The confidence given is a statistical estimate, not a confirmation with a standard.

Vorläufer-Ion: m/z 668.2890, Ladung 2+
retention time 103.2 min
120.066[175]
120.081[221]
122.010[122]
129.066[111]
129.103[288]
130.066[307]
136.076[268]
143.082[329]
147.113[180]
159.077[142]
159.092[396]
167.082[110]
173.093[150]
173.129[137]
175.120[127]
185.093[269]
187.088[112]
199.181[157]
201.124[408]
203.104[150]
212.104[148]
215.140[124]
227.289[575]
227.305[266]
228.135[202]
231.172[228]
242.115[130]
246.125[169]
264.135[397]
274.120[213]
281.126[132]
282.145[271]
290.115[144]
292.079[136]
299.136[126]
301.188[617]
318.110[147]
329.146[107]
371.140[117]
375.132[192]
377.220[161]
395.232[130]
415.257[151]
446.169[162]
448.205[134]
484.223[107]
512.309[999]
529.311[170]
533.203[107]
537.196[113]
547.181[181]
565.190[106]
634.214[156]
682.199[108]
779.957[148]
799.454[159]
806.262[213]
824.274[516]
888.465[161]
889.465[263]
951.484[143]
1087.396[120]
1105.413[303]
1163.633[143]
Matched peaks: 231.17: y2 +IV | 415.26: y4 +PS | 512.31: y5 +P | 143.08: b2 +AA | 292.08: b3 +C[+45.9877] | 565.19: b5 +SW | 824.27: b8 +SGD | 1105.41: b11 +PPS | 547.18: b5-H2O | 634.21: b6-H2O | 806.26: b8-H2O | 1087.40: b11-H2O | 537.20: a5 | 264.14: PPS-H2O internal | 282.15: PPS internal | 395.23: PPSI internal | 446.17: WSGD internal | 159.09: Imm-W
Suggested sequence: AAC[+45.9877]SWSGDPPSIV
Estimated probability: 99%
Matched intensity: 36%
Bonds covered: 6 of 12
Order taken from the database: S4-W5, S6-D8, P10-S11, I12-V13

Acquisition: Species sampled: Arabidopsis thaliana. The sample: strain: Col-0; material: seedlings, 7-day-old; extract: streptavidin pull-down of biotinylated proteins, on-bead trypsin digest. Protease used: trypsin. The instrument was Orbitrap Exploris 480, and the fragmentation method was HCD.